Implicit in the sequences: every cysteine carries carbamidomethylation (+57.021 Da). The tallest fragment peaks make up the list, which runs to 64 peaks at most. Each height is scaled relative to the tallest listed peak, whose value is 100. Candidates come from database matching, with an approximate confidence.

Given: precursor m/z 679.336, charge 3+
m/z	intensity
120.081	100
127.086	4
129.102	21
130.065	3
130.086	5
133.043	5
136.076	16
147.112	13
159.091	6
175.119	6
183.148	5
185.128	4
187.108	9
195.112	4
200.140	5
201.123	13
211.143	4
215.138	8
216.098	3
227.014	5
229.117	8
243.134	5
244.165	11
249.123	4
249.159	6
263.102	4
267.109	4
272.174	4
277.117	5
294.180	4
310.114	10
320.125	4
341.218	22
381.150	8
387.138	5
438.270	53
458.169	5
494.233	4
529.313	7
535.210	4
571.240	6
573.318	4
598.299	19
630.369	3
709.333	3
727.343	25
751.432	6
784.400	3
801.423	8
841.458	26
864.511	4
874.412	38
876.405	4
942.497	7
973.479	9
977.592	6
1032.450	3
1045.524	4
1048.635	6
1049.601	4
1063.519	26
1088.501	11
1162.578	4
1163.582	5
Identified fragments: y1 +K = 147.112 | y2 +P = 244.165 | y3 +P = 341.218 | y4 +P = 438.270 | y5 +C = 598.299 | y6 +E = 727.343 | y7 +F = 874.412 | y8 +V = 973.479 | y9 +D = 1088.501 | b4 = 529.313 | b7 +TNG = 801.423 | b9 +FD = 1063.519 | b10 +V = 1162.578 | y1-H2O = 129.102 | y1-NH3 = 130.086 | y6-H2O = 709.333 | b7-NH3 = 784.400 | internal PP = 195.112 | internal LT = 215.138 | internal TN = 216.098 | internal FE-CO = 249.123 | internal FD = 263.102 | internal FE = 277.117 | internal GFD = 320.125 | imm F = 120.081 | imm C(cam) = 133.043 | imm W = 159.091 | b10 iso1 = 1163.582
Proposed sequence: KTWLTNGFDVFECPPPK
Conf.: 99%
Share of listed intensity explained: 66%; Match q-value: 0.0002; Source protein: Coronin-2A (CORO2A, Q92828); Position in protein: 462-478; Order not fixed by the main ion series: K1-L4, T5-G7

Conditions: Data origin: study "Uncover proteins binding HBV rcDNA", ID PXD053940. Sample source (organism): Homo sapiens. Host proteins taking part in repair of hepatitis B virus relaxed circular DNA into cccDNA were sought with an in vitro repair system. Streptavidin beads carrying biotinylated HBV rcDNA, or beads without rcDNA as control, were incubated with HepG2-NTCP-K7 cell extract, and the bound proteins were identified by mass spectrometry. Sample details: strain: HepG2-NTCP-K7; material: cell extract; time: 5 min; extract: streptavidin bead pull-down, urea elution. Proteins were digested with trypsin. Recorded with HCD fragmentation (instrument: Orbitrap Exploris 480).